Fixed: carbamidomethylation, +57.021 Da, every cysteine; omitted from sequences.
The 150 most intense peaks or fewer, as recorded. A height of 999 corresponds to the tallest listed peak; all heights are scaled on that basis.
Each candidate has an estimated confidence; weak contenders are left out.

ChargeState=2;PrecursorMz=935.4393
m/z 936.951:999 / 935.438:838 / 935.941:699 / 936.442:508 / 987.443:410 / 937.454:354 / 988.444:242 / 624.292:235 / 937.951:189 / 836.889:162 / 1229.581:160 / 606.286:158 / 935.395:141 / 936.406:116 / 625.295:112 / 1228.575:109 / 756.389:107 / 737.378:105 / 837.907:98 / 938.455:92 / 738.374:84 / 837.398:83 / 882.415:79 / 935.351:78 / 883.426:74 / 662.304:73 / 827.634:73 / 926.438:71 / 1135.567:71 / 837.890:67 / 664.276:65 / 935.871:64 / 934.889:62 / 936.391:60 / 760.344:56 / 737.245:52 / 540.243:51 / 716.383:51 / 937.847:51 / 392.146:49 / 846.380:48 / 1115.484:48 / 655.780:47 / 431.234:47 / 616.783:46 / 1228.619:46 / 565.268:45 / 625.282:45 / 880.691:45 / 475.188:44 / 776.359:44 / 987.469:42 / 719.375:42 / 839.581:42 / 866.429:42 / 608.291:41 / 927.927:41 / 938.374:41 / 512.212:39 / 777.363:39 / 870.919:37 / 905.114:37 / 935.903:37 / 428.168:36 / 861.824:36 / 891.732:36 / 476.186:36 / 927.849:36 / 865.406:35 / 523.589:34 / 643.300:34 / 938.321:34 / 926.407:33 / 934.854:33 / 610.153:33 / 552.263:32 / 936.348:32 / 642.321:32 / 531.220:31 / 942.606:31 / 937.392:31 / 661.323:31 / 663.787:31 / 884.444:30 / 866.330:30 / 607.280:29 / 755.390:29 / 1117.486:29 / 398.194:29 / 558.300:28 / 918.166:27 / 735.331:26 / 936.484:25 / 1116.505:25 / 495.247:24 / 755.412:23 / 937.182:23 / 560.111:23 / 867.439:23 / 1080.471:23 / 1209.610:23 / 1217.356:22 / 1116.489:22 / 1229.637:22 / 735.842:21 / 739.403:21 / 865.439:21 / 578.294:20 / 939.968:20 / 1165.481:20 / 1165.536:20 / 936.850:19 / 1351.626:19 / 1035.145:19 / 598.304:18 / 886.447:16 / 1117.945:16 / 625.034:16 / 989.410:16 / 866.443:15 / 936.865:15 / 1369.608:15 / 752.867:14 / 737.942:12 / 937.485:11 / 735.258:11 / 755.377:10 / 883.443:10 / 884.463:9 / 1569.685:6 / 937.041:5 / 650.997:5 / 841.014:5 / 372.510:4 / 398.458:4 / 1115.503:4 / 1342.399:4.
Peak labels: 431.23 y4+, 661.32 y6+, 987.44 y10+, 1115.50 y11+, 1228.58 y12+, 870.92 y17++, 428.17 b4+, 755.39 b7+, 883.44 b8+, 606.29 y12-NH3++, 624.29 b6-H2O+, 625.28 b6-NH3+, 737.38 b7-H2O+, 865.44 b8-H2O+, 866.43 b8-NH3+, 926.44 prec-H2O++, 625.30 b6-H2O+ isotope, 866.44 b8-H2O+ isotope, 867.44 b8-NH3+ isotope, 988.44 y10+ isotope, 1229.58 y12+ isotope
Top hit: EPNSTILQPDGGTEQGAR (confidence 0.90)
Modifications: none; Molecular formula: C76H124N24O31; Calculated mass: 1868.8864 Da; Intensity explained: 20%; Backbone bonds with an ion: 7 of 17; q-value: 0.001; Order not shown by the fragments: P2-S4, T5-I6, P9-G12, T13-E14, Q15-R18

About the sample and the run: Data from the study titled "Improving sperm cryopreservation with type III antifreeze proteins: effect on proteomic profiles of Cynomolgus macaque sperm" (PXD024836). Sample conditions: organism: Macaca fascicularis; material: sperm. Digestion of the proteins employed trypsin. Instrument | timsTOF Pro.